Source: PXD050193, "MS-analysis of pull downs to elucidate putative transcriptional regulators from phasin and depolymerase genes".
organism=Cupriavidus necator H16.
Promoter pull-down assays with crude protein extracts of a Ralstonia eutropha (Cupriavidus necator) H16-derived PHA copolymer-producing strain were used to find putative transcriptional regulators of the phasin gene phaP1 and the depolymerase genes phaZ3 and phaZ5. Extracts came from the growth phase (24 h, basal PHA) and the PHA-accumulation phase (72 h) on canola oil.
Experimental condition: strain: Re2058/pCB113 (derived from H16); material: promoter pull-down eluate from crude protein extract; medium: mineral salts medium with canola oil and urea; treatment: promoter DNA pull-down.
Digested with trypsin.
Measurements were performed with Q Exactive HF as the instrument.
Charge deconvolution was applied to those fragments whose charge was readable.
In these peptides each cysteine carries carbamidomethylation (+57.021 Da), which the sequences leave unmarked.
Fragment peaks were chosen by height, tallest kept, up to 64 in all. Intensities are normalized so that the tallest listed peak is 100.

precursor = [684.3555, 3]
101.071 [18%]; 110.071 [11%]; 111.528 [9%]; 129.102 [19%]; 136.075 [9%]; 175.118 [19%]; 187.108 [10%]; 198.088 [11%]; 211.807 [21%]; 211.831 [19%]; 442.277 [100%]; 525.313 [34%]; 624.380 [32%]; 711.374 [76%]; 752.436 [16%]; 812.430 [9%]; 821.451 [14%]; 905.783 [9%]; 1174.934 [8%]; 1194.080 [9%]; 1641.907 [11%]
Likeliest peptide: RTPAVVQSVDDATPGDPVAR (90%)
PTMs: none | Elemental formula: C86H143N27O31 | Monoisotopic mass: 2050.0443 Da | Error: +0.2 ppm | Matched intensity: 71% | Bond coverage: 7 of 19 | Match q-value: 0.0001 | Neutral mass: 2050.045 Da | Residues the ladder does not order: R1-V5, S8-A12, P14-D16, P17-A19
Fragment ions:
101.071: immonium Q
175.118: y1
187.108: int. SV
442.277: y4
525.313: b5
624.380: b6
711.374: y7
752.436: b7
812.430: y8
821.451: b8-18